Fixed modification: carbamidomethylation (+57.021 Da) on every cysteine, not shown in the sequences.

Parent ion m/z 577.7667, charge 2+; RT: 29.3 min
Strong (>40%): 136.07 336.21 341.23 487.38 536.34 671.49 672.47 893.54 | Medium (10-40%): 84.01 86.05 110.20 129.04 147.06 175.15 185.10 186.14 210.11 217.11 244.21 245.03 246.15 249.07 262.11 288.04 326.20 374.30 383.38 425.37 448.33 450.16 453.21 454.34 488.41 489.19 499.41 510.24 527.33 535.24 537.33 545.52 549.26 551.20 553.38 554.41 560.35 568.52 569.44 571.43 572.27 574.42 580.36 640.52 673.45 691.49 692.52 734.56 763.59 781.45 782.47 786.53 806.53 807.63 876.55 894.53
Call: M[+15.9949]NSDGFLQAR 0.99
Modified residues: oxidation on M1
Calculated mass: 1153.5186 Da
Measured neutral mass: 1153.519 Da
Residues the ladder does not order: M1-N2, G5-F6
Fragment matches: {"86.05": "imm. L/I", "175.15": "y1", "244.21": "b2-H2O", "246.15": "y2", "262.11": "b2", "374.30": "y3", "487.38": "y4", "488.41": "y4 iso1", "691.49": "y6", "692.52": "y6 iso1", "781.45": "b7", "806.53": "y7", "807.63": "y7 iso1", "893.54": "y8", "894.53": "y8 iso1"}

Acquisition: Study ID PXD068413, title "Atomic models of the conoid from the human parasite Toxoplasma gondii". The sample material stems from Toxoplasma gondii. For digestion, trypsin was used. Measurements were performed with Orbitrap Eclipse as the instrument. MS2 resolution: low (0.5 m/z tolerance).